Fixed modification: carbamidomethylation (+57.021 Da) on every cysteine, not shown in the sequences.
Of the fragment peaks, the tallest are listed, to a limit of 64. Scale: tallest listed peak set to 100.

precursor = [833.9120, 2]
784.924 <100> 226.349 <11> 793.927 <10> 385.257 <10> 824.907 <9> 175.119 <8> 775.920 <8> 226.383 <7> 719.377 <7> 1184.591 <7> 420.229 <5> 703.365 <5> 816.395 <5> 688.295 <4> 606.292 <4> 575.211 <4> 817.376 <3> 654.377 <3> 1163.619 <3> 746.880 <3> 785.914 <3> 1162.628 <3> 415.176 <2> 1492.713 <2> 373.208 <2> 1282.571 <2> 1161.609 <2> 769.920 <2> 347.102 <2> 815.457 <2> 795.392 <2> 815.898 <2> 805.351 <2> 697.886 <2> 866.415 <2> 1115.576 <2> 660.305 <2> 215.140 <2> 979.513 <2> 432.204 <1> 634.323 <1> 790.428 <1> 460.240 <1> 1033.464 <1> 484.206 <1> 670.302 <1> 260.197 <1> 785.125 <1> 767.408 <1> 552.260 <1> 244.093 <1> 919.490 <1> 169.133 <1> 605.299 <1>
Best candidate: SSSPVTELASRS(+79.97)PIR [high, 98%]
PTMs: phosphorylation on S12 | Chemical formula: C66H116N21O27P | Bonds covered: 9 of 14 | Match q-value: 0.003 | From protein: Serine/arginine repetitive matrix protein 2 (SRRM2, Q9UQ35) | Protein positions: 1101-1115 | Precursor neutral mass: 1665.809 Da | Order taken from the database: P4-V5, T6-E7, S10-R11, P13-I14
Ions assigned: y(1) 175.119, b(3)-H2O 244.093, y(3) 385.257, y(4) 552.260, y(10)^2+ 605.299, y(12)-H3PO4^2+ 654.377, b(7)-H2O 670.302, y(13)-H3PO4^2+ 697.886, y(12)^2+ 703.365, y(13)^2+ 746.880, parent-H3PO4^2+ 784.924, y(6) 795.392, parent-H2O^2+ 824.907, y(7) 866.415, y(8) 979.513, b(11) 1115.576, b(12)-H3PO4 1184.591, b(12) 1282.571, b(14) 1492.713

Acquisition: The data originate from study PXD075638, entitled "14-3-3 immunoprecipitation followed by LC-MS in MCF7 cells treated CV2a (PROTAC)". The sample under study is from Homo sapiens. Pan-14-3-3 antibody immunoprecipitation from 1 mg lysate on protein A/G magnetic beads, on-bead trypsin digestion, C18 desalting; nanoLC C18 50 cm, 68 min gradient, Orbitrap Exploris 480, DDA HCD positive mode. Recorded for this sample: strain: MCF7; material: cells; extract: pan-14-3-3 immunoprecipitation. The sample was digested using trypsin. Mass spectrometer Orbitrap Exploris 480, fragmentation HCD.